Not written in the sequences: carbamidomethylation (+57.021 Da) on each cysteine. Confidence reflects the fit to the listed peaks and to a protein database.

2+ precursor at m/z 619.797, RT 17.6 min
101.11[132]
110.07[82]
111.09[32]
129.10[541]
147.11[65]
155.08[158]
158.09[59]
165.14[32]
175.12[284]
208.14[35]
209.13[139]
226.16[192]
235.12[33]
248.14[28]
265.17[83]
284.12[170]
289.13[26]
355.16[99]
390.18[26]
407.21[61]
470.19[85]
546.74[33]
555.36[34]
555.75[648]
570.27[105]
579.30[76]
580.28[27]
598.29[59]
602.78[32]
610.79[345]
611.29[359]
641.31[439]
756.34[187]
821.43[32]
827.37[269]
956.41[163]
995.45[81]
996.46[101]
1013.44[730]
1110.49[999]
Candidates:
1) KPGEADAYTMR 99%
Matched intensity: 83% | Cleavages seen: 9 of 10 | Protein match: Aminodeoxyfutalosine synthase (mqnE, Q0RRZ0) | Protein positions: 86-96 | Taxon: Frankia alni | Precursor neutral mass: 1237.579 Da | Order taken from the database: T9-M10
Fragment ions:
a1 101.11
internal-PG 155.08
y1-NH3 158.09
y1 175.12
b2-H2O 208.14
b2-NH3 209.13
b2 226.16
b3-H2O 265.17
internal-PGE 284.12
y2-NH3 289.13
internal-PGEA 355.16
y3-NH3 390.18
y3 407.21
internal-PGEAD 470.19
y10-H2O++ 546.74
y10++ 555.75
y4 570.27
b6 598.29
parent-H2O++ 610.79
parent-NH3++ 611.29
y5 641.31
y6 756.34
y7 827.37
y8 956.41
y9 1013.44
y10 1110.49

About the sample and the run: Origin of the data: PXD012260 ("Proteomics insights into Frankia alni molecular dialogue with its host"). The sample comes from Frankia alni ACN14a. Sample details: strain: ACN14a. Digestion: trypsin. Which instrument? Q Exactive.